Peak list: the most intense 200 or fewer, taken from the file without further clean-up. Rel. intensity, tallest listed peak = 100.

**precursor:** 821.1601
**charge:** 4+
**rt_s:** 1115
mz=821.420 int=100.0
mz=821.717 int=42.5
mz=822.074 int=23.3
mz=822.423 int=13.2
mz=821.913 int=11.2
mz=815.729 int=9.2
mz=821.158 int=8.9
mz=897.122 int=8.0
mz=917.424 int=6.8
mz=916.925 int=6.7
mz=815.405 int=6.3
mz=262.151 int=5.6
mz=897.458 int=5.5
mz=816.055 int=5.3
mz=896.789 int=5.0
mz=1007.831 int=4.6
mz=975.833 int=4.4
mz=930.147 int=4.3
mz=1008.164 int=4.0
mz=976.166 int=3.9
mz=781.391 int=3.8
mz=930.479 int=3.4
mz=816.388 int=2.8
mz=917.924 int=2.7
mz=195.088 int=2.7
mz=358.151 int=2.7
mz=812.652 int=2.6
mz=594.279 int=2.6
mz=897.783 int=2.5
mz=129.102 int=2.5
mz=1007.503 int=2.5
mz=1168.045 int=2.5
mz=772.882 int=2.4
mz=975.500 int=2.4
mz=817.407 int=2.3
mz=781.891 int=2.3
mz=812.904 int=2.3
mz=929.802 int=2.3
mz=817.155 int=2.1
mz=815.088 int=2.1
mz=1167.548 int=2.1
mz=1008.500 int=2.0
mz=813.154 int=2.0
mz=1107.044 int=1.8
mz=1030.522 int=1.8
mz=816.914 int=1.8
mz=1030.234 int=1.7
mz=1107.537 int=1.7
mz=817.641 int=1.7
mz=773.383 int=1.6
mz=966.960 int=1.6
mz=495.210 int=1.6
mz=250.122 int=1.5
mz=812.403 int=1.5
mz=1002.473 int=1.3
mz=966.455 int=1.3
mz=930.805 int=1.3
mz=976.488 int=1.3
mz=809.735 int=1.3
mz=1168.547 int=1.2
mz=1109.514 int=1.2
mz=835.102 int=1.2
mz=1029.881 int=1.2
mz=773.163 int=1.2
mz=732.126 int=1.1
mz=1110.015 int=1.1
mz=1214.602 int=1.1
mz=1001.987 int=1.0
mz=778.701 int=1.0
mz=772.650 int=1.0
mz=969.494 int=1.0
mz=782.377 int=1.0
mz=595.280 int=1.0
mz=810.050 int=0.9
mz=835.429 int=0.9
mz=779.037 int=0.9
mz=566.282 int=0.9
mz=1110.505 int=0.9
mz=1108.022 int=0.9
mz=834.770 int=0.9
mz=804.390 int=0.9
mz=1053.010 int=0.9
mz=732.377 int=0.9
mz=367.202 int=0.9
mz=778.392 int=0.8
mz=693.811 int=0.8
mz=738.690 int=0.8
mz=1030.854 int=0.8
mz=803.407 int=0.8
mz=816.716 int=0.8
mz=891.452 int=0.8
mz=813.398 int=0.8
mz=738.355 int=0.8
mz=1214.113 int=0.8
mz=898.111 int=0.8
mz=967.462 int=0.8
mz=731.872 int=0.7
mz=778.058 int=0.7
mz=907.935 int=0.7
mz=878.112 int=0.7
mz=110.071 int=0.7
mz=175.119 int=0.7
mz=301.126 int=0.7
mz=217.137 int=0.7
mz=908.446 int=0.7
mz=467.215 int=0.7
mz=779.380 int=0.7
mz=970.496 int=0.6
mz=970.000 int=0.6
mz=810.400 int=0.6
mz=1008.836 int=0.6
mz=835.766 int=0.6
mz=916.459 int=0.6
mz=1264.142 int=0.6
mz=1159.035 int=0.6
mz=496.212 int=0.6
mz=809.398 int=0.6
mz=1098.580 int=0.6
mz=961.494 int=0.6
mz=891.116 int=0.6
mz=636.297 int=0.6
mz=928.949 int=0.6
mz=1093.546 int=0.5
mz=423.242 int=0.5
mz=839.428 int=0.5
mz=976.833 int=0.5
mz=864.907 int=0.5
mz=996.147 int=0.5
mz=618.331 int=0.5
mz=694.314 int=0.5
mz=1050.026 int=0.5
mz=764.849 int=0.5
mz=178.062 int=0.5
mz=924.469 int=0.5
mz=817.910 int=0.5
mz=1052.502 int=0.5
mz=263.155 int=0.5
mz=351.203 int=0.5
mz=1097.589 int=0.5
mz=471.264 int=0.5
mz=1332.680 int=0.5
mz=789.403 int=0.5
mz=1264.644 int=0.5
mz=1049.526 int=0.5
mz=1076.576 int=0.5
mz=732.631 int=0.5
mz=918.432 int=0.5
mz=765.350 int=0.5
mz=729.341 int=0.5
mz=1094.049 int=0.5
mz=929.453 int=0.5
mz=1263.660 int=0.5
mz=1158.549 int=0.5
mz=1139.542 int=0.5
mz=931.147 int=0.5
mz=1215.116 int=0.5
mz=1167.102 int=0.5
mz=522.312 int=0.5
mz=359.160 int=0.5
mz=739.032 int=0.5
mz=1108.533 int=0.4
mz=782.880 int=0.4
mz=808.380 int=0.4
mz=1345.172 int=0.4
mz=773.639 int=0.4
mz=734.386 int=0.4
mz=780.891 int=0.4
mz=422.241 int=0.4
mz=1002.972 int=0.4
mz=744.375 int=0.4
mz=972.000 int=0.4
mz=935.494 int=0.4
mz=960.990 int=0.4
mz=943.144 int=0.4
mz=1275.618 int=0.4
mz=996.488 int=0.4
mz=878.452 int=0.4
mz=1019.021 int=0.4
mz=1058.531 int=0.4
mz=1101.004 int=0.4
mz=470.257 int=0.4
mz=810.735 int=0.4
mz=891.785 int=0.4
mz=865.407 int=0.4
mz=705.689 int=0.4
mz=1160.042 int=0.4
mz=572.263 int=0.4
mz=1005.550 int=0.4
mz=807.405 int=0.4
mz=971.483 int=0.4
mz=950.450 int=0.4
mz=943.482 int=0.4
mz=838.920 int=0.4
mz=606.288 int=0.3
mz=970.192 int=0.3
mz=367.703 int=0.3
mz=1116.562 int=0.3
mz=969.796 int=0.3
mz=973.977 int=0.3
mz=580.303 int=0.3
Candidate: GHYHVGEGITGHVAETGRPHVIEDISRDSR, probability 0.90
Calculated mass: 3280.6086 Da
Mass error: +0.8 ppm
Intensity explained: 19%
Protein's organism: Akkermansia muciniphila
Fragment matches: 110.071 -> immonium H; 175.119 -> y1; 195.088 -> b2; 262.151 -> y2; 263.155 -> y2 13C; 358.151 -> b3; 367.202 -> y6++; 367.703 -> y6++ 13C; 467.215 -> a4; 495.210 -> b4; 496.212 -> b4 13C; 566.282 -> a5; 594.279 -> b5; 595.280 -> b5 13C; 731.872 -> y27++++; 732.126 -> y27++++ 13C; 732.377 -> y27++++ 13C2; 732.631 -> y27++++ 13C3; 744.375 -> y20+++; 778.058 -> y21+++; 778.392 -> y21+++ 13C; 821.158 -> p++++; 834.770 -> y23+++; 835.102 -> y23+++ 13C; 896.789 -> y25+++; 897.122 -> y25+++ 13C; 897.458 -> y25+++ 13C2; 929.802 -> y26+++; 950.450 -> b9; 969.494 -> y17++; 970.000 -> y17++ 13C; 970.496 -> y17++ 13C2; 975.500 -> y27+++; 975.833 -> y27+++ 13C; 976.166 -> y27+++ 13C2; 1007.503 -> b28+++; 1007.831 -> b28+++ 13C; 1008.164 -> b28+++ 13C2; 1008.500 -> b28+++ 13C3; 1019.021 -> y18++

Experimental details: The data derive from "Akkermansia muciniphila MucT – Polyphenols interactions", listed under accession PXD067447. Organism of origin: Akkermansia muciniphila ATCC BAA-835. Proteins were cut into peptides with trypsin. The instrument in this experiment was Orbitrap Exploris 480; ions were fragmented by HCD.